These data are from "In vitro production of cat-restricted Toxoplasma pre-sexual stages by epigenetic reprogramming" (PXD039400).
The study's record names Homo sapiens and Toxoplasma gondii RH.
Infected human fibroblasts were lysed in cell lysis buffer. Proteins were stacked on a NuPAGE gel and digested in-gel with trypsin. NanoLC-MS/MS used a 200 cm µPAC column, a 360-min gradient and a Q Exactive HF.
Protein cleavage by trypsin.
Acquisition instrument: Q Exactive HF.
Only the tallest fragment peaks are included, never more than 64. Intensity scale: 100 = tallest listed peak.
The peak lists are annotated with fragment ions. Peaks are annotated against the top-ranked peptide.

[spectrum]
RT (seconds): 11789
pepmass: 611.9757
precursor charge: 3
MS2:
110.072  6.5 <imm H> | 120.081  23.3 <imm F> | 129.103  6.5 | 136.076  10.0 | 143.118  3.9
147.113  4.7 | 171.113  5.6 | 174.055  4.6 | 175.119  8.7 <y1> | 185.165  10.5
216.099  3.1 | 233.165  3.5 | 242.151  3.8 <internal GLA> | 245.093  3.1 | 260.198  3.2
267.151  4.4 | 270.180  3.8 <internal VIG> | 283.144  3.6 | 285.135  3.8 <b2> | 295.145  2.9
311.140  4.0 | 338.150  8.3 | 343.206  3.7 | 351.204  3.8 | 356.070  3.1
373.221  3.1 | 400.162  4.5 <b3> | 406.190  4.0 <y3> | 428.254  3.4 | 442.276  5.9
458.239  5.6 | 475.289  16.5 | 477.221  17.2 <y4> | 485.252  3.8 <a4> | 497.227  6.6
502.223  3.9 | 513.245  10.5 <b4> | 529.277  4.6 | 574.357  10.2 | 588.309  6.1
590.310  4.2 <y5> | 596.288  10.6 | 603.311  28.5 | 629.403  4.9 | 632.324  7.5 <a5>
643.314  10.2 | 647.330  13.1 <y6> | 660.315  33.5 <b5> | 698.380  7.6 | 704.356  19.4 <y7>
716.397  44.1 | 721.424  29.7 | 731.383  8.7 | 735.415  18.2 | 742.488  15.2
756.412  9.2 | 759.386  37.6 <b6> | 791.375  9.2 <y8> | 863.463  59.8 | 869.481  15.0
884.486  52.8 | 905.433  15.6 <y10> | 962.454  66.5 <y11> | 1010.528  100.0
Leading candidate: HFDLFVIGGGSGGLAC(cam)AR, 0.99
Modified residues: carbamidomethylation on C16
Elemental formula: C81H124N24O23S
Bond coverage: 14 of 17
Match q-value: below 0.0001
Observed mass: 1832.905 Da
Residues whose order the peaks leave open: H1-F2, C16-A17
Apparently also in the isolation window: LVFFLTETPR [z=2] - y3 at 373.22, y5 at 603.31, y6 at 716.40, y7 at 863.46, y8 at 1010.53